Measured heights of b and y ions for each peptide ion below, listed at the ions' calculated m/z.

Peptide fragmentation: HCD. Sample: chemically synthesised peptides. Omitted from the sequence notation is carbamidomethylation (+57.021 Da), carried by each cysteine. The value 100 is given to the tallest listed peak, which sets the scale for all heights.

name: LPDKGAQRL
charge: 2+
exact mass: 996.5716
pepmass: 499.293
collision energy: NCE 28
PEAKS
211.144; 4 b2,
326.171; 4 b3,
336.711; 6 y6++,
394.225; 6 y7++,
433.746; 6 b8++,
442.751; 100 y8++,
454.266; 4 b4,
544.320; 22 y5,
672.415; 10 y6,
787.442; 16 y7,
884.495; 6 y8
END

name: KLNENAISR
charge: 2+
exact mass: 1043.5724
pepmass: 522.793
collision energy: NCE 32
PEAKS
175.119; 8 y1,
242.186; 8 b2,
262.151; 7 y2,
375.235; 5 y3,
446.272; 3 y4,
560.315; 14 y5,
670.352; 4 b6,
689.358; 21 y6,
783.436; 4 b7,
803.401; 100 y7,
916.485; 77 y8
END

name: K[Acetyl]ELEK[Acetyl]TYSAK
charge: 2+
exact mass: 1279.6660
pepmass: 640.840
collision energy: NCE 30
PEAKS
147.113; 11 y1,
218.150; 8 y2,
300.155; 60 b2,
305.182; 18 y3,
413.239; 23 b3,
468.245; 14 y4,
491.266; 5 y8++,
542.282; 6 b4,
569.293; 21 y5,
712.388; 3 b5,
739.398; 30 y6,
813.435; 2 b6,
868.441; 41 y7,
976.499; 1 b7,
981.525; 100 y8,
1110.568; 29 y9
END